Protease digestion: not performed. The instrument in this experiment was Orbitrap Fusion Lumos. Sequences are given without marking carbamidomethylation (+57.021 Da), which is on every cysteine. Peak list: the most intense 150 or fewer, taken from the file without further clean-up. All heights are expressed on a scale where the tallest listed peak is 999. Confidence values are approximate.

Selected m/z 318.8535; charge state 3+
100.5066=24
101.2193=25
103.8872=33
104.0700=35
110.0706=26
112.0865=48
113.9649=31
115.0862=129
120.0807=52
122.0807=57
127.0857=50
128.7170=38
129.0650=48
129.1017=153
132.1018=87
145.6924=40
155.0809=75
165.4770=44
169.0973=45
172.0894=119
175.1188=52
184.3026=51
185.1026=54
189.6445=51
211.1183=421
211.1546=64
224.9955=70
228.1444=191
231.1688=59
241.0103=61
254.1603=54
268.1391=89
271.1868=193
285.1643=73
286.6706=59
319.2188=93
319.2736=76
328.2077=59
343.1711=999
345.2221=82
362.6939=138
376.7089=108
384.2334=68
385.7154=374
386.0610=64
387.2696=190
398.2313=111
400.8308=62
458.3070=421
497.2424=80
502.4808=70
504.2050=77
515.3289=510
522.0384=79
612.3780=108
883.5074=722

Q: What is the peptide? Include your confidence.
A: ARDPGARVL, probability 99%

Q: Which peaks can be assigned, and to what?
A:
immonium R-NH3: 112.0865
int PG-CO: 127.0857
int GA: 129.0650
y1: 132.1018
int PG: 155.0809
b3 2+: 172.0894
b2-NH3: 211.1183
b2: 228.1444
y2: 231.1688
int GAR: 285.1643
b3: 343.1711
b7 2+: 362.6939
int GARV: 384.2334
y3: 387.2696
y4: 458.3070
b5: 497.2424
y5: 515.3289
y6: 612.3780
y8: 883.5074

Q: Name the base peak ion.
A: That's b3 at m/z 343.1711, in other words the first 3 residues (ARD), charge 1+.